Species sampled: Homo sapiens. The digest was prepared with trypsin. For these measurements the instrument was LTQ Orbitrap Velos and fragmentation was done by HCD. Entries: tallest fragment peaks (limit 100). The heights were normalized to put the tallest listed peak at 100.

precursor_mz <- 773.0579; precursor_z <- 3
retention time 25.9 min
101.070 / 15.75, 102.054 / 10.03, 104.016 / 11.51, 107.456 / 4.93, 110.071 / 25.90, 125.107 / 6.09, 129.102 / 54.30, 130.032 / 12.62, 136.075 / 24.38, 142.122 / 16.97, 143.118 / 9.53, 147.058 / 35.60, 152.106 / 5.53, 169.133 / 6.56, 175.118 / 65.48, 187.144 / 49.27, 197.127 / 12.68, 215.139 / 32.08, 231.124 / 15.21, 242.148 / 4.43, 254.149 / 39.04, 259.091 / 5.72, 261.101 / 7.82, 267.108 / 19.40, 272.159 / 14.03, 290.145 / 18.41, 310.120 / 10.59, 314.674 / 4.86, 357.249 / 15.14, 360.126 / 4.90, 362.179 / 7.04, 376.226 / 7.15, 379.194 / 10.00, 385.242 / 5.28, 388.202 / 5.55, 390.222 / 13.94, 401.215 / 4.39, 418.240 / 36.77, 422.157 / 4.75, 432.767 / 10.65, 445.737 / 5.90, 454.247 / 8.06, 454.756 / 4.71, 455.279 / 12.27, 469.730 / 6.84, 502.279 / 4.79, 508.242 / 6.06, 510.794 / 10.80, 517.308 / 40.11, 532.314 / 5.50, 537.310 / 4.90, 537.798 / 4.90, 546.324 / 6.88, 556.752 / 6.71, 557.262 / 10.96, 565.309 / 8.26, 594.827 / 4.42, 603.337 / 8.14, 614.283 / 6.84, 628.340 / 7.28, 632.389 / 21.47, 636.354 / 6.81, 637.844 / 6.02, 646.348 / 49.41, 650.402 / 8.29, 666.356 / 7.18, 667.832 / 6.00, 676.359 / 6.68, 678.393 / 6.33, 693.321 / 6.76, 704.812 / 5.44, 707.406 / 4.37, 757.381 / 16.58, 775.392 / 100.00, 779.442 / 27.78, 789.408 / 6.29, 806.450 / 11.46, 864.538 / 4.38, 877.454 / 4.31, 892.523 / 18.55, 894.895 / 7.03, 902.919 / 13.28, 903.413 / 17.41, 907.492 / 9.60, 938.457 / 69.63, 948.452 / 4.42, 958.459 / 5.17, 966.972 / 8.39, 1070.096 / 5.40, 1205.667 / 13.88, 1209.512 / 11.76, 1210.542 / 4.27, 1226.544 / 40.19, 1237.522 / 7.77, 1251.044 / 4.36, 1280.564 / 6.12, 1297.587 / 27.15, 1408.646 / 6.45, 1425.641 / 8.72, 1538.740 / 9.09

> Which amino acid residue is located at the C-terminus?
Arginine [R].

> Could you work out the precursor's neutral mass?
Neutral mass = 3 × (m/z − 1.00728) = 2316.152 Da.

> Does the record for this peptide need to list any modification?
Yes. Modification(s): propionamide on C12.

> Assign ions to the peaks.
175.118 = y1, 290.145 = y2, 418.240 = y3, 517.308 = y4, 646.348 = y5, 775.392 = y6, 388.202 = y6++, 938.457 = y7, 469.730 = y7++, 556.752 = y8++, 1226.544 = y9, 1297.587 = y10, 1425.641 = y11, 1538.740 = y12, 902.919 = y14++, 966.972 = y15++, 215.139 = b2, 272.159 = b3, 385.242 = b4, 650.402 = b6, 779.442 = b7, 390.222 = b7++, 892.523 = b8, 510.794 = b9++, 546.324 = b10++, 1205.667 = b11, 603.337 = b11++, 401.215 = y3-NH3, 628.340 = y5-H2O, 314.674 = y5-H2O++, 757.381 = y6-H2O, 379.194 = y6-H2O++, 1209.512 = y9-NH3, 1280.564 = y10-NH3, 704.812 = y11-NH3++, 958.459 = y15-NH3++, 197.127 = b2-H2O, 254.149 = b3-H2O, 632.389 = b6-H2O, 502.279 = b9-NH3++, 537.310 = b10-H2O++, 537.798 = b10-NH3++, 594.827 = b11-NH3++, 187.144 = a2, 357.249 = a4, 242.148 = int. LQ, 259.091 = int. EE, 267.108 = int. HE, 422.157 = int. YEE, 101.070 = imm. Q, 102.054 = imm. E, 110.071 = imm. H, 136.075 = imm. Y, 903.413 = y14++ M+1

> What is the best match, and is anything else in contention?
#1 LTGIKHELQANC(+71.04)YEEVKDR, probability 0.90

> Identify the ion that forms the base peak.
That peak, m/z 775.392, is y6: the last 6 residues (EEVKDR), charge 1+.

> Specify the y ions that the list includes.
y1, y2, y3, y4, y5, y6, y7, y8, y9, y10, y11, y12, y14 and y15.

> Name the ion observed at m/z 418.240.
The ion y3 gives the peak at m/z 418.240; it corresponds to the last 3 residues (KDR), charge 1+.